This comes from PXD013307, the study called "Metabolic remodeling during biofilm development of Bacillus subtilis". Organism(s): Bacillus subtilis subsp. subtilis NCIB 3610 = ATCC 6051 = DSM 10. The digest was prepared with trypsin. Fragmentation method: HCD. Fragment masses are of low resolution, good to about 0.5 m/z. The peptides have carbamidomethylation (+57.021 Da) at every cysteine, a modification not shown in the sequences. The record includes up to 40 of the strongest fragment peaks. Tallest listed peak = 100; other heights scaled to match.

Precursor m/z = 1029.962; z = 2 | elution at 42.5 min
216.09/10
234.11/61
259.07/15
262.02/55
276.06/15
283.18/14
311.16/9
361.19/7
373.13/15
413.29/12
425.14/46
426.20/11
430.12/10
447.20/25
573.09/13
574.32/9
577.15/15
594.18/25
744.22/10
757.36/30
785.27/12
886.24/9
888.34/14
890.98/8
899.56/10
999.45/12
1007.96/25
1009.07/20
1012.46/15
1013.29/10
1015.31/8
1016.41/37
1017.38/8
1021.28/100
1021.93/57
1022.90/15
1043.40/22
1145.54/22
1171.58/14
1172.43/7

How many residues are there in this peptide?
16 residues long.

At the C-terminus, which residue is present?
Arginine, R.

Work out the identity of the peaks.
* 276.06 = y2
* 447.20 = y4
* 594.18 = y5
* 757.36 = y6
* 888.34 = y7
* 1016.41 = y8
* 1145.54 = y9
* 744.22 = y12^2
* 899.56 = y14^2
* 262.02 = b2
* 425.14 = b3
* 785.27 = b6
* 1043.40 = b8
* 1171.58 = b9
* 259.07 = y2-NH3
* 373.13 = y3-NH3
* 430.12 = y4-NH3
* 999.45 = y8-NH3
* 234.11 = a2
* 577.15 = y5-NH3 or b9-H2O^2
* 1021.28 = parent-H2O^2
* 1021.93 = parent-NH3^2
* 426.20 = b3 iso1
* 1017.38 = y8 iso1
* 1172.43 = b9 iso1

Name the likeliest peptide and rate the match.
* NFYFGREEQMYFGNTR | confident, 99%

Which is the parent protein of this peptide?
Actin-like segregation protein (alfA, S5DTP8), residues 63 to 78.

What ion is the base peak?
Identity of m/z 1021.28: parent-H2O^2 - the whole peptide after loss of water.

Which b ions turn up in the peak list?
b2, b3, b6, b8 and b9.

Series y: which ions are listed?
y2, y4, y5, y6, y7, y8, y9, y12 and y14.